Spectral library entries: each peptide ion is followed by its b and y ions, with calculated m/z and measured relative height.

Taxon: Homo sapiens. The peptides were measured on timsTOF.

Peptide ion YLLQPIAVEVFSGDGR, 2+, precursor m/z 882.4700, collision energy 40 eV
232.1404/0.443 y2;277.1547/0.509 b2;390.2387/0.248 b3;491.2209/0.151 y5;518.2973/1.000 b4;
615.3501/0.330 b5;638.2892/0.343 y6;728.4341/0.173 b6;737.3577/0.173 y7;799.4713/0.204 b7;
866.4003/0.384 y8;898.5397/0.189 b8;965.4687/0.277 y9;1027.5823/0.236 b9;1036.5059/0.286 y10;
1126.6506/0.110 b10;1149.5898/0.113 y11;1246.6426/0.626 y12;1374.7012/0.110 y13

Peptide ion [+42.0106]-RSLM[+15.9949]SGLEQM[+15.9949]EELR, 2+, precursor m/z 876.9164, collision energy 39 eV
546.2704/1.000 b4;546.2882/0.719 y4;633.3025/0.631 b5;1120.5303/0.421 y9;1207.5446/0.447 b10

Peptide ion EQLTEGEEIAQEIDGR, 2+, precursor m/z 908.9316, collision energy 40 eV
258.1085/0.837 b2;347.1674/1.000 y3;371.1925/0.413 b3;460.2514/0.880 y4;472.2402/0.457 b4;
589.2940/0.587 y5;601.2828/0.435 b5;658.3043/0.620 b6;717.3526/0.337 y6;787.3469/0.913 b7;
788.3897/0.924 y7;901.4738/0.283 y8;916.3894/0.728 b8;1029.4735/0.598 b9;1030.5164/0.739 y9;
1159.5590/0.902 y10;1216.5804/0.652 y11;1228.5692/0.837 b11;1345.6230/0.543 y12;1446.6707/0.380 y13

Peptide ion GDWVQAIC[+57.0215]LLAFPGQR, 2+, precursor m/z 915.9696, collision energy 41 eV
303.1775/0.320 y2;359.1350/0.652 b3;457.2518/1.000 y4;458.2034/0.473 b4;586.2620/0.461 b5;
604.3202/0.667 y5;657.2991/0.339 b6;675.3573/0.755 y6;770.3832/0.404 b7;788.4413/0.492 y7;
901.5254/0.401 y8;930.4138/0.238 b8;1043.4979/0.157 b9;1061.5560/0.198 y9;1156.5819/0.194 b10;
1174.6401/0.157 y10;1227.6190/0.176 b11;1245.6772/0.282 y11;1373.7358/0.229 y12;1374.6875/0.122 b12;
1472.8042/0.198 y13

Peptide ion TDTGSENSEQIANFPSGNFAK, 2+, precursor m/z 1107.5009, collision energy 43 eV
365.2183/0.446 y3;375.1510/0.561 b4;479.2613/0.293 y4;720.3675/0.624 y7;792.3006/0.427 b8;
867.4359/0.828 y8;981.4789/0.599 y9;1049.4017/1.000 b10;1052.5160/0.325 y10;1162.4858/0.414 b11;
1165.6000/0.338 y11;1233.5229/0.439 b12;1347.5659/0.420 b13;1494.6343/0.446 b14

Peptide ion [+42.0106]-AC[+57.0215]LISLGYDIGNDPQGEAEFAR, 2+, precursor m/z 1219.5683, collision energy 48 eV
387.1697/0.902 b3;393.2245/0.488 y3;500.2537/0.699 b4;522.2671/0.488 y4;587.2858/0.528 b5;
593.3042/0.480 y5;700.3698/0.577 b6;757.3913/1.000 b7;779.3682/0.764 y7;907.4268/0.854 y8;
920.4546/0.732 b8;1004.4796/0.691 y9;1035.4816/0.626 b9;1119.5065/0.642 y10;1148.5657/0.870 b10;
1233.5494/0.309 y11;1290.5709/0.471 y12;1319.6300/0.724 b12;1434.6570/0.439 b13

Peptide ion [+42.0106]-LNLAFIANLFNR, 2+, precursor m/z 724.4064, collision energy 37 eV
270.1448/0.537 b2;289.1619/0.130 y2;383.2289/0.879 b3;436.2303/0.226 y3;454.2660/0.833 b4;
549.3143/0.250 y4;601.3344/0.265 b5;663.3573/0.380 y5;714.4185/0.060 b6;734.3944/1.000 y6;
785.4556/0.171 b7;847.4785/0.649 y7;899.4985/0.053 b8;994.5469/0.918 y8;1012.5826/0.118 b9;
1065.5840/0.665 y9;1178.6681/0.150 y10;1292.7109/0.072 y11

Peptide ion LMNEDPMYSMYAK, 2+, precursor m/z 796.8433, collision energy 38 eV
245.1318/0.305 b2;359.1747/0.779 b3;381.2133/0.384 y3;488.2173/0.647 b4;512.2537/0.242 y4;
599.2858/0.426 y5;603.2443/0.995 b5;700.2971/0.158 b6;762.3491/0.869 y6;831.3375/0.258 b7;
893.3896/0.295 y7;990.4423/0.800 y8;994.4009/0.284 b8;1081.4329/0.400 b9;1105.4692/1.000 y9;
1234.5118/0.221 y10;1348.5548/0.968 y11;1375.5367/0.311 b11;1479.5953/0.453 y12

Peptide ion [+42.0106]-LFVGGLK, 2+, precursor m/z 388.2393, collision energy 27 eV
260.1969/0.659 y2;303.1703/1.000 b2;317.2183/0.591 y3;374.2398/0.958 y4;402.2387/0.768 b3;
473.3082/0.970 y5;516.2817/0.354 b5;620.3766/0.750 y6

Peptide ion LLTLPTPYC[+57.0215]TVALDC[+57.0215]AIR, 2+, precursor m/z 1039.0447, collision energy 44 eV
288.2030/0.211 y2;328.2231/1.000 b3;441.3072/0.474 b4;519.2708/0.397 y4;538.3599/0.506 b5;
634.2977/0.381 y5;639.4076/0.389 b6;747.3818/0.109 y6;818.4189/0.348 y7;917.4873/0.105 y8;
1059.5543/0.267 b9;1178.5657/0.158 y10;1259.6704/0.182 b11;1438.6818/0.215 y12;1636.7822/0.356 y14

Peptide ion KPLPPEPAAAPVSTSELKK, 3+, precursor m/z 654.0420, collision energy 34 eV
275.2078/0.244 y2;339.2391/0.263 b3;380.2236/0.396 b7(2+);388.2918/0.354 y3;415.7422/0.573 b8(2+);
436.2918/0.288 b4;446.2609/0.430 y8(2+);451.2607/0.396 b9(2+);486.7793/0.585 b10(2+);494.7873/1.000 y9(2+);
530.3058/0.370 y10(2+);533.3446/0.244 b5;535.3057/0.772 b11(2+);604.3665/0.133 y5;649.8694/0.598 y13(2+);
662.3872/0.816 b6;705.4141/0.206 y6;792.4462/0.411 y7;811.4434/0.703 y16(2+);830.4771/0.272 b8;
891.5146/0.313 y8;901.5142/0.165 b9;972.5513/0.782 b10;988.5673/0.725 y9;1059.6045/0.269 y10;
1130.6416/0.133 y11;1168.6725/0.165 b12;1201.6787/0.196 y12

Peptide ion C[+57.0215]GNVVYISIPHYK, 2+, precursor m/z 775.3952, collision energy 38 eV
218.0594/0.188 b2;310.1761/0.502 y2;332.1023/0.266 b3;431.1707/0.703 b4;447.2350/1.000 y3;
530.2391/0.419 b5;544.2878/0.729 y4;657.3719/0.284 y5;693.3025/0.262 b6;744.4039/0.585 y6;
806.3865/0.170 b7;857.4880/0.153 y7;893.4186/0.323 b8;1020.5513/0.860 y8;1119.6198/0.201 y9;
1332.7311/0.319 y11

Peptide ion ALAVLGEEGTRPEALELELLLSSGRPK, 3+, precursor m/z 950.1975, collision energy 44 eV
244.1656/0.391 y2;256.1656/0.534 b3;355.2340/0.699 b4;457.2881/0.579 y4;468.3181/0.677 b5;
525.3395/0.519 b6;544.3202/0.639 y5;550.3271/0.737 y10(2+);631.3522/0.466 y6;654.3821/0.316 b7;
697.8674/0.556 b14(2+);744.4363/0.707 y7;783.4247/0.782 b8;857.5203/0.323 y8;875.4727/0.677 b17(2+);
876.4987/0.782 y16(2+);939.9940/0.646 b18(2+);941.4938/0.436 b10;954.5493/0.233 y17(2+);970.6044/0.346 y9;
1005.0731/0.797 y18(2+);1033.5839/1.000 y19(2+);1098.1051/0.474 y20(2+);1191.1372/0.910 y22(2+);1212.7311/0.376 y11;
1247.6792/0.880 y23(2+);1297.2134/0.639 y24(2+);1303.2134/0.353 b25(2+);1507.8115/0.549 b15

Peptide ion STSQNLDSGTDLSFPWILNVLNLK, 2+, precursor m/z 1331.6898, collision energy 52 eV
374.2398/0.812 y3;487.3239/0.598 y4;586.3923/0.518 y5;631.3046/0.911 b6;700.4352/0.669 y6;
746.3315/1.000 b7;813.5193/0.411 y7;833.3635/0.312 b8;1209.7354/0.768 y10;1219.5437/0.411 b12;
1306.5757/0.447 b13;1443.8358/0.447 y12;1453.6442/0.411 b14